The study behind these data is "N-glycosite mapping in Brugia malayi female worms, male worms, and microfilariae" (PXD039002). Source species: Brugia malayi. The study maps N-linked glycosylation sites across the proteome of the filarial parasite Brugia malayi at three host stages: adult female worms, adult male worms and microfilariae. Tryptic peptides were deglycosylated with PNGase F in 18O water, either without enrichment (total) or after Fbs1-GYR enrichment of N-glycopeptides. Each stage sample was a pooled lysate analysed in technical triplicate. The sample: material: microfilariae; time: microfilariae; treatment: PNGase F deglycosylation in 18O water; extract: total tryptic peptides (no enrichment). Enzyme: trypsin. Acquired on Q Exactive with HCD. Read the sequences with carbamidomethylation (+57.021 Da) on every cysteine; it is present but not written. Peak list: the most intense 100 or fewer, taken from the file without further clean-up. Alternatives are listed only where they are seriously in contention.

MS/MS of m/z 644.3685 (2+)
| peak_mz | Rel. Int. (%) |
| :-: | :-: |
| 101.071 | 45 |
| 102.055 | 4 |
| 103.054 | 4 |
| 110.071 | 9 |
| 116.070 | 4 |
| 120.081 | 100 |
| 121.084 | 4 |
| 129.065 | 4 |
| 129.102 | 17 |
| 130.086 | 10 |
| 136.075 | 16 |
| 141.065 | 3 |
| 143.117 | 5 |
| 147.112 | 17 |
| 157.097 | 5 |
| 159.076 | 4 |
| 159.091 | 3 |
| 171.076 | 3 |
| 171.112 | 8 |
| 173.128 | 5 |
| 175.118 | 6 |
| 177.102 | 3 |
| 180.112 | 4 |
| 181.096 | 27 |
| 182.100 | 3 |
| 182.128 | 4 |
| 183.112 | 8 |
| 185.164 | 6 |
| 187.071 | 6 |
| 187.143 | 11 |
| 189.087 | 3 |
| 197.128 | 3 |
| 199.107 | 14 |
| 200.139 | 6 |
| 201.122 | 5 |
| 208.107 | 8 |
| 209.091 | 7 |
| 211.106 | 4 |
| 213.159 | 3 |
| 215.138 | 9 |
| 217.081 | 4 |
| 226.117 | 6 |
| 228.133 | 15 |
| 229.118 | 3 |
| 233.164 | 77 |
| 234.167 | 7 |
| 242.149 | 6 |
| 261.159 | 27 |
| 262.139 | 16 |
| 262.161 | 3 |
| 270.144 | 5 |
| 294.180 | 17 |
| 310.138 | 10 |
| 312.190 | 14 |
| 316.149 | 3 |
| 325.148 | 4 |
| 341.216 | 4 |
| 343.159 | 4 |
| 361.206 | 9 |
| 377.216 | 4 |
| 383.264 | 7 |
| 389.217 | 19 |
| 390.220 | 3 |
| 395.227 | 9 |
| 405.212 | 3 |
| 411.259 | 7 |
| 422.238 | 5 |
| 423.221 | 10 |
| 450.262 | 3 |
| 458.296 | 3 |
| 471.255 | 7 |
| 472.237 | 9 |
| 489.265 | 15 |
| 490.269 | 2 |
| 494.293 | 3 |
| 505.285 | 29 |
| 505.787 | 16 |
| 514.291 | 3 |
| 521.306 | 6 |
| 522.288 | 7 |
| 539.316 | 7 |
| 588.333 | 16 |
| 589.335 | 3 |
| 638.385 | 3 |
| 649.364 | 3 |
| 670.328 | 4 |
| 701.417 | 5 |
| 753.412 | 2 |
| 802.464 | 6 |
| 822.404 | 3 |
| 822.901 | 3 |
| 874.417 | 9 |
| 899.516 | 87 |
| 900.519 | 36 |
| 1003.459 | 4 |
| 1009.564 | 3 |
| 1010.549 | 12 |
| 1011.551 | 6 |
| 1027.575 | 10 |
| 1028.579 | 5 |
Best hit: FIQPTLVQVDK
Match confidence: 99%
PTMs: none
Elemental formula: C60H98N14O17
Bonds covered: 9 of 10
Source protein: Multifunctional fusion protein (Bma-alh-6, A0A0J9Y7J2)
Cleavage: one end was not made by the enzyme
Residues whose order the peaks leave open: F1-I2
Interpreted peaks:
| m/z | ion |
|---|---|
| 147.112 | y1 |
| 262.139 | y2 |
| 361.206 | y3 |
| 489.265 | y4 |
| 588.333 | y5 |
| 701.417 | y6 |
| 802.464 | y7 |
| 899.516 | y8 |
| 450.262 | y8(2+) |
| 1027.575 | y9 |
| 514.291 | y9(2+) |
| 261.159 | b2 |
| 389.217 | b3 |
| 129.102 | y1-H2O |
| 130.086 | y1-NH3 |
| 471.255 | y4-H2O |
| 472.237 | y4-NH3 |
| 1010.549 | y9-NH3 |
| 505.285 | y9-H2O(2+) |
| 1009.564 | b9-NH3 |
| 233.164 | a2 |
| 171.112 | internal PT-CO |
| 181.096 | internal PT-H2O |
| 185.164 | internal LV-CO |
| 187.143 | internal TL-CO |
| 197.128 | internal TL-H2O |
| 199.107 | internal PT |
| 200.139 | internal VQ-CO |
| 213.159 | internal LV |
| 215.138 | internal TL |
| 226.117 | internal QP |
| 228.133 | internal VQ |
| 242.149 | internal IQ |
| 294.180 | internal PTL-H2O |
| 312.190 | internal PTL |
| 341.216 | internal LVQ |
| 343.159 | internal QVD |
| 411.259 | internal PTLV |
| 539.316 | internal PTLVQ |
| 638.385 | internal PTLVQV |
| 101.071 | immonium Q |
| 120.081 | immonium F |
| 121.084 | immonium F 13C |
| 182.100 | internal PT-H2O 13C |
| 234.167 | a2 13C |
| 262.161 | b2 13C |
| 390.220 | b3 13C |
| 490.269 | y4 13C |
| 505.787 | y9-H2O(2+) 13C |
| 589.335 | y5 13C |
| 900.519 | y8 13C |
| 1011.551 | y9-NH3 13C |
| 1028.579 | y9 13C |